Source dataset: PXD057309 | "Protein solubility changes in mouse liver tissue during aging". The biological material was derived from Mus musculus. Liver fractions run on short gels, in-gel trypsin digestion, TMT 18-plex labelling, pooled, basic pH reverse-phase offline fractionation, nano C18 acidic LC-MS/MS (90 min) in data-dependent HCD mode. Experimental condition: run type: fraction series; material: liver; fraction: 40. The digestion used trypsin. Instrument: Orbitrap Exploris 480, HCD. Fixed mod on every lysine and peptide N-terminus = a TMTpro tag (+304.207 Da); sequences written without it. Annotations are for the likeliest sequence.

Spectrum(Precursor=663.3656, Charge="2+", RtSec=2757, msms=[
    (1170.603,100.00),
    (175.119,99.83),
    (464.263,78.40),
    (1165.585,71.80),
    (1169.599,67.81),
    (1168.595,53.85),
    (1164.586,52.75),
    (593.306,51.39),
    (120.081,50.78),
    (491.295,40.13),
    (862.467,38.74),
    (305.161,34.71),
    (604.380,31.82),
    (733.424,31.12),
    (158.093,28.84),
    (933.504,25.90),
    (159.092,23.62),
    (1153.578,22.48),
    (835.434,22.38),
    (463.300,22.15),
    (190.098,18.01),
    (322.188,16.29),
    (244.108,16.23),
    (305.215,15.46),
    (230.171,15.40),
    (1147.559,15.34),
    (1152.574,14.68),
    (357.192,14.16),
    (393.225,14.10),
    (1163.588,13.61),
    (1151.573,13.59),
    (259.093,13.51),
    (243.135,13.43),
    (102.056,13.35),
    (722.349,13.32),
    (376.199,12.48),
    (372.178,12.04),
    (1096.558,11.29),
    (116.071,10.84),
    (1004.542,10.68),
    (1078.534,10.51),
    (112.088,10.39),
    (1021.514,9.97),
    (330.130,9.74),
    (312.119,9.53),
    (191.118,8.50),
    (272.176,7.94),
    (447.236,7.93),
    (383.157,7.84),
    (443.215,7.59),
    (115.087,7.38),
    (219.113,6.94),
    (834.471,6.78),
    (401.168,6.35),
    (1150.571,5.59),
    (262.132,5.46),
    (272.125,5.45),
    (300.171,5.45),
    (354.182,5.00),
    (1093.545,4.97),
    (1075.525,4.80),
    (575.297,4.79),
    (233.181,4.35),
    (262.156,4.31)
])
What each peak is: y1 (175.119), y2 (322.188), y3 (393.225), y4 (464.263), y5 (593.306), y6 (722.349), y7 (835.434), b1 (491.295), b2 (604.380), b3 (733.424), b4 (862.467), b5 (933.504), b6 (1004.542), y1-NH3 (158.093), y2-NH3 (305.161), y3-NH3 (376.199), y4-NH3 (447.236), y5-H2O (575.297), a1 (463.300), a4 (834.471), internal-AF-CO (191.118), internal-AF (219.113), internal-IE (243.135), internal-EE (259.093), internal-EAA (272.125), internal-EEA-H2O (312.119), internal-EEA (330.130), internal-IEE (372.178), internal-EEAA (401.168), internal-IEEA (443.215), E immonium (102.056), R-NH3 immonium (112.088), F immonium (120.081), W immonium (159.092), intact tag (305.215)
Putative peptide: WIEEAAFR
Conf.: 99%
Mods: only the fixed ones
Theoretical neutral mass: 1324.7100 Da
Bond coverage: 7 of 7
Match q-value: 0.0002
Source protein: Dimethylglycine dehydrogenase, mitochondrial (Dmgdh, Q9DBT9)
Species: Mus musculus